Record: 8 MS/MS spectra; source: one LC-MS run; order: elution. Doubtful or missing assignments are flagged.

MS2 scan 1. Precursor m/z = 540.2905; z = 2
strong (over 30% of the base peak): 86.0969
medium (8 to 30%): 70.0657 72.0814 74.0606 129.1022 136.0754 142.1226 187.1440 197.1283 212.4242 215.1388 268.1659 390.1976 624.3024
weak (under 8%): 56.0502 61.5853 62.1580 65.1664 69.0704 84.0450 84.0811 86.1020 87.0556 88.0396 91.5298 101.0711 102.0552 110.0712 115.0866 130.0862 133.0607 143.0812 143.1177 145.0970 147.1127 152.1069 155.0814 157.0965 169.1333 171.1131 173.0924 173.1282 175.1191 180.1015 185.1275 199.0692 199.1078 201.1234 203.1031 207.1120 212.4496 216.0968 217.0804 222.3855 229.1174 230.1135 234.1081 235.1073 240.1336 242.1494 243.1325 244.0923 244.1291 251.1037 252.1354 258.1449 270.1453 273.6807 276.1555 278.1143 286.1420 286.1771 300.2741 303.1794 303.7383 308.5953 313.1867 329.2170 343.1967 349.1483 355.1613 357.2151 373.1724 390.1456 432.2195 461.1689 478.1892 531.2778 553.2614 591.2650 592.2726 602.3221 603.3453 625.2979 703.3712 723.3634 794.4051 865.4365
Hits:
* ITAAVAYNEK	almost certain, 99%
Marked peaks: [(86.0969, "imm(L/I)"), (187.1440, "a2"), (197.1283, "b2-H2O"), (215.1388, "b2"), (129.1022, "y1-H2O"), (72.0814, "imm(V)"), (268.1659, "b3-H2O"), (624.3024, "y5"), (390.1976, "y3"), (74.0606, "imm(T)"), (136.0754, "imm(Y)"), (553.2614, "y4"), (171.1131, "internal AV"), (145.0970, "internal TA-CO"), (84.0450, "imm(E-H2O)"), (173.0924, "internal TA"), (147.1127, "y1"), (244.1291, "internal TAA"), (723.3634, "y6"), (84.0811, "imm(K-NH3)"), (373.1724, "y3-NH3"), (242.1494, "internal AAV"), (87.0556, "imm(N)"), (143.0812, "internal AA"), (276.1555, "y2"), (865.4365, "y8"), (115.0866, "internal AA-CO"), (794.4051, "y7"), (258.1449, "y2-H2O"), (313.1867, "internal AAVA"), (278.1143, "internal YN"), (357.2151, "b4"), (343.1967, "internal TAAV"), (143.1177, "internal AV-CO"), (286.1771, "b3"), (130.0862, "y1-NH3"), (102.0552, "imm(E)"), (244.0923, "internal NE"), (207.1120, "internal AY-CO"), (155.0814, "internal TA-H2O"), (329.2170, "a4"), (216.0968, "internal NE-CO"), (349.1483, "internal AYN"), (235.1073, "internal AY"), (478.1892, "internal AYNE")]

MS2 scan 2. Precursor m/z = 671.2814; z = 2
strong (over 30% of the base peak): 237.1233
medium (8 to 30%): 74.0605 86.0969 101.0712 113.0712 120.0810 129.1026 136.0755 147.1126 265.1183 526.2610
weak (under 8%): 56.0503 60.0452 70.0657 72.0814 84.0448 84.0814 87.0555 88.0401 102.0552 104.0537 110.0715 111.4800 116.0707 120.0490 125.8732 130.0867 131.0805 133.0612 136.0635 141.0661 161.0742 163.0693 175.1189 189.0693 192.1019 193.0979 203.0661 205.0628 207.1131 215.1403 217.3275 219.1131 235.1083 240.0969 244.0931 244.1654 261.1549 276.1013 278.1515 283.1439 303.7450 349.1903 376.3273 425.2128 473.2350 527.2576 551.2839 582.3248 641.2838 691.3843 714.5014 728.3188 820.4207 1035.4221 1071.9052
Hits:
* TYFSDSDTSYR	more likely than not, 75%
Marked peaks: [(237.1233, "a2"), (120.0810, "imm(F)"), (265.1183, "b2"), (136.0755, "imm(Y)"), (74.0605, "a1"), (526.2610, "y4"), (175.1189, "y1"), (207.1131, "internal FS-CO"), (235.1083, "internal FS"), (728.3188, "y6"), (203.0661, "internal SD"), (60.0452, "imm(S)"), (641.2838, "y5"), (425.2128, "y3"), (88.0401, "imm(D)")]

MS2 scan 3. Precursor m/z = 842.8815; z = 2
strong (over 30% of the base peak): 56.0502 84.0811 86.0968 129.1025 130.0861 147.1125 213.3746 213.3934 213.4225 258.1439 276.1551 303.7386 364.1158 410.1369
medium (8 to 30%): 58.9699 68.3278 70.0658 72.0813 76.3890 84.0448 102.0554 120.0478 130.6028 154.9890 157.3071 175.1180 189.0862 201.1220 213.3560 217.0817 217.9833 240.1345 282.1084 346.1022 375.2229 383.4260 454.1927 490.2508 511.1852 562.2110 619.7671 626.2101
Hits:
* DTM(+15.99)FDIPSRDDVEK with an M+1 precursor	almost certain, 99%
Marked peaks: [(147.1125, "y1"), (84.0811, "imm(K-NH3)"), (129.1025, "y1-H2O"), (130.0861, "y1-NH3"), (258.1439, "y2-H2O"), (276.1551, "y2"), (364.1158, "b3"), (410.1369, "internal M(+15.99)FD"), (86.0968, "imm(L/I)"), (72.0813, "imm(V)"), (375.2229, "y3"), (70.0658, "imm(P)"), (346.1022, "b3-H2O"), (217.0817, "b2"), (102.0554, "imm(E)"), (511.1852, "b4"), (84.0448, "imm(E-H2O)"), (189.0862, "a2"), (626.2101, "b5"), (490.2508, "y4"), (562.2110, "b5-CH4SO")]

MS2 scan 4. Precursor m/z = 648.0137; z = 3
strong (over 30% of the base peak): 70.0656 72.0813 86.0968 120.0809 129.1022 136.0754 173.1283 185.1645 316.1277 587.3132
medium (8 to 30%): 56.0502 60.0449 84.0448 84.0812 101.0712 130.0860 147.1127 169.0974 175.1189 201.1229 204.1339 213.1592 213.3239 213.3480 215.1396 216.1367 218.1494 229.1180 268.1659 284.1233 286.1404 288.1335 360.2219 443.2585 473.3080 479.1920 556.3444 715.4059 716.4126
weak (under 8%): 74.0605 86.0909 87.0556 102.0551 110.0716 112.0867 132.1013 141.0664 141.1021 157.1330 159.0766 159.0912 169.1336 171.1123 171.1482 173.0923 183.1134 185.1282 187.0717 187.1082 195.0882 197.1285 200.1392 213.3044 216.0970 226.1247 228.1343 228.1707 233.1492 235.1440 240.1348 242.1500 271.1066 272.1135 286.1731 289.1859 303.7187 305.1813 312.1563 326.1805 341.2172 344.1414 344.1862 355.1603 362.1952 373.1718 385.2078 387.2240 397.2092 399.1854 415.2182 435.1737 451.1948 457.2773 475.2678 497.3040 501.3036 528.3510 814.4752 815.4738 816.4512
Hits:
* SKQVLPADASQDDLIAAAK with an M+1 precursor	highly likely, 90%
Marked peaks: [(86.0968, "imm(L/I)"), (129.1022, "y1-H2O"), (72.0813, "imm(V)"), (70.0656, "imm(P)"), (101.0712, "imm(Q)"), (84.0812, "imm(K-NH3)"), (284.1233, "internal PAD"), (201.1229, "y2-NH3"), (360.2219, "y4"), (147.1127, "y1"), (556.3444, "b5"), (84.0448, "imm(Q-NH3)"), (60.0449, "a1"), (218.1494, "y2"), (443.2585, "b4"), (130.0860, "y1-NH3"), (216.1367, "b2"), (473.3080, "y5"), (289.1859, "y3"), (355.1603, "internal PADA"), (74.0605, "y1++"), (344.1862, "b3"), (816.4512, "y8"), (341.2172, "internal QVL"), (528.3510, "a5"), (200.1392, "y2-H2O"), (326.1805, "b3-H2O"), (397.2092, "internal LPAD")]

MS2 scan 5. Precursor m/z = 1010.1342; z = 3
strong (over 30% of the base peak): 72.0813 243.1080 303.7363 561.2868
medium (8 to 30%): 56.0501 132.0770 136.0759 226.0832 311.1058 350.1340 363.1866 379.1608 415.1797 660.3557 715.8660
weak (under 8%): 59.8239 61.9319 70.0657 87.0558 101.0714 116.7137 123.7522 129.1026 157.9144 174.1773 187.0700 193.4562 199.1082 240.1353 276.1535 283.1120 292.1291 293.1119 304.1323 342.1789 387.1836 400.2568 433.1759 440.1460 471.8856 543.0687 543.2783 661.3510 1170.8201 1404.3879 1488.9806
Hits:
* NQVSDHLQGQGVM(+15.99)YEGVSYQMVPTSEK with an M+1 precursor	about even, 45%
* NQVSDHLQGQGVMYEGVSYQM(+15.99)VPTSEK with an M+1 precursor	less likely, 15%
The site of the modification is ambiguous.
Marked peaks (top candidate): [(561.2868, "y5"), (72.0813, "imm(V)"), (243.1080, "b2"), (136.0759, "imm(Y)"), (311.1058, "internal M(+15.99)Y"), (660.3557, "y6"), (363.1866, "y3"), (415.1797, "internal PTSE"), (350.1340, "internal YEG"), (379.1608, "internal SYQ"), (226.0832, "b2-NH3"), (129.1026, "y1-H2O"), (292.1291, "internal YQ"), (283.1120, "internal M(+15.99)Y-CO"), (87.0558, "a1"), (440.1460, "internal M(+15.99)YE"), (101.0714, "imm(Q)"), (293.1119, "internal YE"), (342.1789, "b3"), (276.1535, "y2"), (304.1323, "internal GVM(+15.99)"), (543.2783, "y5-H2O"), (70.0657, "imm(P)"), (199.1082, "internal PT"), (187.0700, "internal EG")]

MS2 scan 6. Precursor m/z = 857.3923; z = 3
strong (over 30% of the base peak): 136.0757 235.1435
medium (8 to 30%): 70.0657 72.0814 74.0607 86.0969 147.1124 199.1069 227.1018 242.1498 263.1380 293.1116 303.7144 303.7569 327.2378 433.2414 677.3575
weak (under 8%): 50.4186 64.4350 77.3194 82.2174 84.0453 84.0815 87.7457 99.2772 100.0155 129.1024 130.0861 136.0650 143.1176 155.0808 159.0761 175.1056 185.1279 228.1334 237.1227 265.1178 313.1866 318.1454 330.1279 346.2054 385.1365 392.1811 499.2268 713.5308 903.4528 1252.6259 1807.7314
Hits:
* VYEEAGYETSTYATTPEPFSAQK with an M+1 precursor	highly likely, 90%
Marked peaks: [(136.0757, "imm(Y)"), (235.1435, "a2"), (74.0607, "y1++"), (72.0814, "imm(V)"), (263.1380, "b2"), (677.3575, "y6"), (70.0657, "imm(P)"), (227.1018, "internal PE"), (147.1124, "y1"), (199.1069, "internal TP"), (433.2414, "y4"), (293.1116, "internal YE"), (392.1811, "b3"), (237.1227, "internal TY-CO"), (265.1178, "internal TY"), (129.1024, "y1-H2O"), (84.0815, "imm(K-NH3)"), (346.2054, "y3"), (330.1279, "internal EEA"), (130.0861, "y1-NH3"), (159.0761, "internal SA"), (84.0453, "imm(E-H2O)"), (903.4528, "y8")]

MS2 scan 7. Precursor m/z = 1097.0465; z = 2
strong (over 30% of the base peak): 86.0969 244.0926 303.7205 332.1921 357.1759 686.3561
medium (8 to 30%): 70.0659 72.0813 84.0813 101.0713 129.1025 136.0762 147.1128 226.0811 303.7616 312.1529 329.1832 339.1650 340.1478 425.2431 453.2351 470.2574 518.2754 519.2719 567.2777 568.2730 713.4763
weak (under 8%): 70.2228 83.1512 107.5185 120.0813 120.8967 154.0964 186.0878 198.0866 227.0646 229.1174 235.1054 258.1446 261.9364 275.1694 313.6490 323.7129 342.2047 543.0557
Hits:
* QDILDQIDGVNFFPAWGQK with an M+2 precursor	highly likely, 90%
Marked peaks: [(86.0969, "imm(L/I)"), (357.1759, "b3"), (244.0926, "b2"), (686.3561, "y6"), (332.1921, "y3"), (72.0813, "imm(V)"), (147.1128, "y1"), (101.0713, "a1"), (340.1478, "b3-NH3"), (70.0659, "imm(P)"), (453.2351, "b4-NH3"), (129.1025, "y1-H2O"), (470.2574, "b4"), (226.0811, "b2-H2O"), (339.1650, "b3-H2O"), (329.1832, "a3"), (567.2777, "b5-H2O"), (84.0813, "imm(K-NH3)"), (518.2754, "y4"), (258.1446, "y2-NH3"), (227.0646, "b2-NH3"), (229.1174, "internal DI"), (275.1694, "y2"), (186.0878, "internal GQ"), (120.0813, "imm(F)")]

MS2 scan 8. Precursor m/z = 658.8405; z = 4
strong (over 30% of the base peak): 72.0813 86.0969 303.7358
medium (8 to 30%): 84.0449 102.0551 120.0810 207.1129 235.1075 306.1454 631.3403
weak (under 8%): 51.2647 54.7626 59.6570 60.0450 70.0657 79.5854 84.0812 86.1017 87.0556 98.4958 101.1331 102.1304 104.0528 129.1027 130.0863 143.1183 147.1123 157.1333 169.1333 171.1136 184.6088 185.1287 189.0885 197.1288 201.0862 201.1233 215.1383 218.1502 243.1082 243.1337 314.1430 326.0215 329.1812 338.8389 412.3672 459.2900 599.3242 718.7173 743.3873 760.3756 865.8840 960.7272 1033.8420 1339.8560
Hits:
* SFAPVMSAINQAIEVAELEGDLQAK with an M+1 precursor	highly likely, 90%
Marked peaks: [(86.0969, "imm(L/I)"), (72.0813, "imm(V)"), (207.1129, "a2"), (235.1075, "b2"), (102.0551, "imm(E)"), (631.3403, "y6"), (84.0449, "imm(E-H2O)"), (120.0810, "imm(F)"), (306.1454, "b3"), (197.1288, "internal PV"), (87.0556, "imm(N)"), (70.0657, "imm(P)"), (243.1337, "internal IE"), (314.1430, "internal NQA"), (243.1082, "internal NQ"), (215.1383, "internal IE-CO"), (147.1123, "y1"), (218.1502, "y2"), (459.2900, "y4"), (84.0812, "imm(K-NH3)"), (104.0528, "imm(M)"), (185.1287, "internal AI"), (157.1333, "internal AI-CO"), (171.1136, "internal VA"), (599.3242, "internal PVMSAI"), (329.1812, "y3-NH3"), (201.0862, "internal AE"), (129.1027, "y1-H2O"), (130.0863, "y1-NH3"), (760.3756, "y7"), (60.0450, "a1"), (743.3873, "y14++"), (169.1333, "internal PV-CO"), (201.1233, "y2-NH3"), (143.1183, "internal VA-CO")]

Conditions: Species: Fructobacillus tropaeoli. Recorded for this sample: strain: CRL 2034; material: cell-free extract; medium: MRSf; time: 24 h growth; extract: size-exclusion chromatography selenium peak fraction, trypsin digest. Enzyme: trypsin. Fragmentation by HCD; spectra measured on Q Exactive HF.